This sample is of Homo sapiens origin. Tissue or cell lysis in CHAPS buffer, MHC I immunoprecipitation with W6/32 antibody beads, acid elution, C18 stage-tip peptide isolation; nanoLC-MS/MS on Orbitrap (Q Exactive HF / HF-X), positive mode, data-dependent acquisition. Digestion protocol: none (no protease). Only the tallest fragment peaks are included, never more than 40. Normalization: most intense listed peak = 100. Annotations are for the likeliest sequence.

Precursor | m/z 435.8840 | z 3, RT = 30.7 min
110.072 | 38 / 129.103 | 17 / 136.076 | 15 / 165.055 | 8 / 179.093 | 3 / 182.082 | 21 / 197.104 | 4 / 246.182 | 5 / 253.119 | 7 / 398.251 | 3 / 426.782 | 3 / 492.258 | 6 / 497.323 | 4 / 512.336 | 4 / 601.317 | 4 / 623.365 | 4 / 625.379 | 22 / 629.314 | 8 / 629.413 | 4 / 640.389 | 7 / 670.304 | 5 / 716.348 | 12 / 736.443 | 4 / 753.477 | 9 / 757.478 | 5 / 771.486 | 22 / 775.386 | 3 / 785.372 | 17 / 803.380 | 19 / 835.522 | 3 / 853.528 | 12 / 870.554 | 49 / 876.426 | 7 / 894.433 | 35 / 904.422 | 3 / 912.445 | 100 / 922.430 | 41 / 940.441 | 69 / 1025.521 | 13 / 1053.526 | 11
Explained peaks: y1 +Y (182.082), y2 +A (253.119), b4 (492.258), b5 +H (629.314), b6 +S (716.348), b7 +S (803.380), b8 +H (940.441), b9 +L (1053.526), b7-18 (785.372), b8-18 (922.430), a7 (775.386), a8 (912.445), immonium H (110.072), immonium Y (136.076)
Leading candidate: RTFSHSSHLAY
Est. probability: 0.99
Other possibilities: n/a
Molecular formula: C58H84N18O17 | Monoisotopic mass: 1304.6262 Da | Precursor error: +3.0 ppm | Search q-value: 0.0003 | Source protein: Zinc finger protein 445 (ZNF445, P59923) | Organism: Homo sapiens